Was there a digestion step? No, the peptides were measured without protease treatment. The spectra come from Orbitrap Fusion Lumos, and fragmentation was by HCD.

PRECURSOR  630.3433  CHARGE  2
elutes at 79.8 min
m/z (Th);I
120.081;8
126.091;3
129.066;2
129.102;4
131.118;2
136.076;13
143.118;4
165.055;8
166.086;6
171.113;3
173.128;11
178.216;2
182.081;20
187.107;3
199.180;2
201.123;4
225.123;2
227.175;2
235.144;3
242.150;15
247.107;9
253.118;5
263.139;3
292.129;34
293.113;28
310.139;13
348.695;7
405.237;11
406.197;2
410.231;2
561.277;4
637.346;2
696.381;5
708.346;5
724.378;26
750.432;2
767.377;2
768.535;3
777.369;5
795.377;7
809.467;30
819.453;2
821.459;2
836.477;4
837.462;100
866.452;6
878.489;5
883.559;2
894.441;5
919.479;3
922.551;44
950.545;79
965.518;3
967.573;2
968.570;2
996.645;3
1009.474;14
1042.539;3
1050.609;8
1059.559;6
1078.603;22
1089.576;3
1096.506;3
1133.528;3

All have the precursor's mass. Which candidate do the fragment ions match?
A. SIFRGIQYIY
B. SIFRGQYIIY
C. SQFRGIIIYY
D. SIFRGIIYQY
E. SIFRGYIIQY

Select E (SIFRGYIIQY).

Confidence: near certain
Marked peaks: 120.081 = immonium F, 136.076 = immonium Y, 173.128 = a2, 182.081 = y1, 199.180 = internal II-CO, 201.123 = b2, 227.175 = internal II, 242.150 = internal IQ, 292.129 = y2-H2O, 293.113 = y2-NH3, 310.139 = y2, 406.197 = y3-NH3, 410.231 = b7-H2O 2+, 696.381 = a6, 724.378 = b6, 809.467 = a7, 819.453 = b7-H2O, 837.462 = b7, 922.551 = a8, 950.545 = b8, 1042.539 = y8-NH3, 1050.609 = a9, 1059.559 = y8, 1078.603 = b9
Likely interfering peptide: RQFEFSVDSF, 2+, precursor 631.30. Ions: 166.086 = y1, 253.118 = y2, 561.277 = b4, 708.346 = b5, 795.377 = b6, 894.441 = b7, 1009.474 = b8, 1096.506 = b9